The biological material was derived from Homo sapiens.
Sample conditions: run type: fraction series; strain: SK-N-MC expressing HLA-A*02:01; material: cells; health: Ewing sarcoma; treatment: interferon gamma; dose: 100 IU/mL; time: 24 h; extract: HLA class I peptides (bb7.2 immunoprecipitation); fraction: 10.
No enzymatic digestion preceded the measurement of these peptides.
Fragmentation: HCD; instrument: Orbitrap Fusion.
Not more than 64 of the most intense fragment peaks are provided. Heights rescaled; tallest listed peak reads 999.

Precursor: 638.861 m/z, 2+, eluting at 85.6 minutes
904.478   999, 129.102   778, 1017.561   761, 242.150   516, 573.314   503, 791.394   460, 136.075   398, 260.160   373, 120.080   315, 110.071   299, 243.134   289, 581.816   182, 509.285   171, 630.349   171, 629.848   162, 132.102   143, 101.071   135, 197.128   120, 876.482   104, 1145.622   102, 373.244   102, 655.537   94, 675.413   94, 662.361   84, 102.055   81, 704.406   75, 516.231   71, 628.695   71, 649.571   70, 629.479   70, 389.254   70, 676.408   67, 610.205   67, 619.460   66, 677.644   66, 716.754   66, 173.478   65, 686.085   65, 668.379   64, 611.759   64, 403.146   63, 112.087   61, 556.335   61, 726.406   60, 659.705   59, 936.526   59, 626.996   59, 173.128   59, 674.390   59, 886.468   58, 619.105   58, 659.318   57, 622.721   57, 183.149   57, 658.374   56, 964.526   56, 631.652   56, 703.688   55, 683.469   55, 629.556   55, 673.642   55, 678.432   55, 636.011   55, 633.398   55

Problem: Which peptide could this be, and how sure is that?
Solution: {"KFLSDAEIIQL": 0.99}

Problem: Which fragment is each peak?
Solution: 904.478 [b8], 1017.561 [b9], 242.150 [y2-H2O], 573.314 [b10^2], 791.394 [b7], 260.160 [y2], 120.080 [immonium F], 243.134 [y2-NH3], 509.285 [b9^2], 630.349 [parent-NH3^2], 132.102 [y1], 101.071 [immonium Q], 876.482 [a8], 1145.622 [b10], 373.244 [y3], 102.055 [immonium E], 389.254 [b3], 403.146 [internal-SDAE], 886.468 [b8-H2O]

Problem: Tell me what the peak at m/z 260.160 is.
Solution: Ion y2 is the peak at m/z 260.160: the last 2 residues (QL), charge 1+.

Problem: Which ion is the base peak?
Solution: The peak at m/z 904.478 is assigned to b8, which represents the first 8 residues (KFLSDAEI), charge 1+.

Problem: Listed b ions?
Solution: b3, b7, b8, b9 and b10.